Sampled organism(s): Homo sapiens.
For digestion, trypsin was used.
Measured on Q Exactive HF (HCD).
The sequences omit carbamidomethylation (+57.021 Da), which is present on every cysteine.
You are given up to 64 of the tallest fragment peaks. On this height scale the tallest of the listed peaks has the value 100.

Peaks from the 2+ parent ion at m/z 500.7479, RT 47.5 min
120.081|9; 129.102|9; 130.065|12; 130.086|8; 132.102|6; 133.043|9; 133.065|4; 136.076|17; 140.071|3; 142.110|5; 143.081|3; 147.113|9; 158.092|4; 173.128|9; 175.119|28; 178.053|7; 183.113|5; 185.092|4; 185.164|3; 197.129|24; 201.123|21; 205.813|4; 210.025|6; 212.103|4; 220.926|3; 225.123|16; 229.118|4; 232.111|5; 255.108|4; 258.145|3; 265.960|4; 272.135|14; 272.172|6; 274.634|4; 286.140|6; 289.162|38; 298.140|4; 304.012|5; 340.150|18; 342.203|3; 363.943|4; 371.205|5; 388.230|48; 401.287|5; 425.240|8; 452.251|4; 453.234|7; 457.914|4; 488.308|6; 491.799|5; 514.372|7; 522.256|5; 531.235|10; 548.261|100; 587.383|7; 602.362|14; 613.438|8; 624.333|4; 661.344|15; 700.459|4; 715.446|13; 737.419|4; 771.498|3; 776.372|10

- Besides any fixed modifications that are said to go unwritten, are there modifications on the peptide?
  Yes, the following: cyclisation to pyroglutamate on the N-terminus.

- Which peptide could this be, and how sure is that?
  - [Gln->pyro-Glu]-QLDLCVNR, 99%

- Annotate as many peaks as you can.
  y4 at 548.261, y3 at 388.230, y2 at 289.162, y1 at 175.119, a2 at 197.129, internal-LD-CO at 201.123, b3 at 340.150, b2 at 225.123, y5 at 661.344, y2-NH3 at 272.135, y6 at 776.372, y4-NH3 at 531.235, imm C(cam) at 133.043, a4 at 425.240, b4 at 453.234, y3-NH3 at 371.205, y4++ at 274.634, internal-LD at 229.118, y1-NH3 at 158.092, internal-LDL at 342.203

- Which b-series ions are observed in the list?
  b2, b3 and b4.

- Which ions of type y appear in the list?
  y1, y2, y3, y4, y5 and y6.

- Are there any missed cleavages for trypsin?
  No missed cleavages.

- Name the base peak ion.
  mz=548.261; ion=y4; description=the last 4 residues (CVNR), charge 1+